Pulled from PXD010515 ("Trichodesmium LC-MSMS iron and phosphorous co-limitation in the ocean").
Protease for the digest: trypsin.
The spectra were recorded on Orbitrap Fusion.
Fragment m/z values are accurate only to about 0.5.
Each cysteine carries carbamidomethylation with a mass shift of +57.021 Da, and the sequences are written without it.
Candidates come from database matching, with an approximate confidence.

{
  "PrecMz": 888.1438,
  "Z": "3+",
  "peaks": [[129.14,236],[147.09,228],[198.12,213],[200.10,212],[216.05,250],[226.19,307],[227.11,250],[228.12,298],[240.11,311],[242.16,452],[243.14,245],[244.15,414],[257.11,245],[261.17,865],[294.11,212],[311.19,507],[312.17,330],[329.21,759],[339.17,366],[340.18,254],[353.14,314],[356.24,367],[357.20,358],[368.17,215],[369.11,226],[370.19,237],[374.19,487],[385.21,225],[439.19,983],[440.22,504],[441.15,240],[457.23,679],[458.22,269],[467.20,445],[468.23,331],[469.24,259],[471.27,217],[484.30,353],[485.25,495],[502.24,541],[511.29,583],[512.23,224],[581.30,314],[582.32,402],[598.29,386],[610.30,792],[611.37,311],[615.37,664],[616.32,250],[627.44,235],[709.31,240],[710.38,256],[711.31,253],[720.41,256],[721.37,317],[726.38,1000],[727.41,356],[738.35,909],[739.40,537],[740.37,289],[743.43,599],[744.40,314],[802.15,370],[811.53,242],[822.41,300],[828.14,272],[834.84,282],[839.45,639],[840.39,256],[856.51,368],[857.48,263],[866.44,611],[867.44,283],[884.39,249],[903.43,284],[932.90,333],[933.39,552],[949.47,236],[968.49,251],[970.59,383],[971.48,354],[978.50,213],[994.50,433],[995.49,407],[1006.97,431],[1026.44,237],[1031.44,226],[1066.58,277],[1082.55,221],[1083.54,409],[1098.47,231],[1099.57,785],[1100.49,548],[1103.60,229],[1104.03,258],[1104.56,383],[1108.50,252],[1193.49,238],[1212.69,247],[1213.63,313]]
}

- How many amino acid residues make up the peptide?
  Residue count: 23.

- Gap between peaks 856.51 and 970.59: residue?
  Gap 114.08: asparagine (N), residue mass 114.04.

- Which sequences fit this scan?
  - QSIQPPSTQVQQQIENIQLQINK: 0.99

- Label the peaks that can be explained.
  y1 = 147.09, y2 = 261.17, y3 = 374.19, y4 = 502.24, y5 = 615.37, y6 = 743.43, y7 = 856.51, y8 = 970.59, y9 = 1099.57, y10 = 1212.69, y17++ = 1006.97, y19++ = 1103.60, b2 = 216.05, b3 = 329.21, b4 = 457.23, b7 = 738.35, b8 = 839.45, b10 = 1066.58, y3-H2O = 356.24, y9-NH3 = 1082.55, b2-H2O = 198.12, b3-H2O = 311.19, b4-H2O = 439.19, b7-H2O = 720.41, b8-NH3 = 822.41, b9-H2O = 949.47, a7 = 710.38, b11++ or y5-NH3 = 598.29, b4 iso1 = 458.22, y5 iso1 = 616.32, b7 iso1 = 739.40, y6 iso1 = 744.40, b8 iso1 = 840.39, y9 iso1 = 1100.49

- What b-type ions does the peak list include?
  b2, b3, b4, b7, b8 and b10.

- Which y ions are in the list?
  y1, y2, y3, y4, y5, y6, y7, y8, y9, y10, y17 and y19.